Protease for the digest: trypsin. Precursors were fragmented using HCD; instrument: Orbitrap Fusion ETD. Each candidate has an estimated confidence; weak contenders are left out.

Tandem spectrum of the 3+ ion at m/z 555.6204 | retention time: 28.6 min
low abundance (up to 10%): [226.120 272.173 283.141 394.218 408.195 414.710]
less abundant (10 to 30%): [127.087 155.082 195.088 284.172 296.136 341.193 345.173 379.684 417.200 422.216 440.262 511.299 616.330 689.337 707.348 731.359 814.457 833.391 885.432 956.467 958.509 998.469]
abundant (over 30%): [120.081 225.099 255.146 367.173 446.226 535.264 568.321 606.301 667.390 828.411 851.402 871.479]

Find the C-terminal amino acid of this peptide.
Residue: lysine (K).

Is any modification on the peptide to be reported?
None to report.

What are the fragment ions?
120.081: imm F
195.088: internal GH
225.099: b2
284.172: y2
296.136: b3
341.193: y3
345.173: b8-H2O^2+
367.173: b4
417.200: b10-H2O^2+
440.262: y4
511.299: y5
535.264: b6
568.321: y6
606.301: b7
667.390: y7
689.337: b8-H2O
707.348: b8
814.457: y8
833.391: b10-H2O
851.402: b10
871.479: y9
958.509: y10
998.469: b11

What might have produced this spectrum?
SHAAPAATSGFVGAVGHK, probability 0.99

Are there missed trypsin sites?
No site was missed.

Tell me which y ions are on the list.
y2, y3, y4, y5, y6, y7, y8, y9 and y10.

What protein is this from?
Peroxisomal multifunctional enzyme type 2 (Hsd17b4, P51660), residues 313 to 330.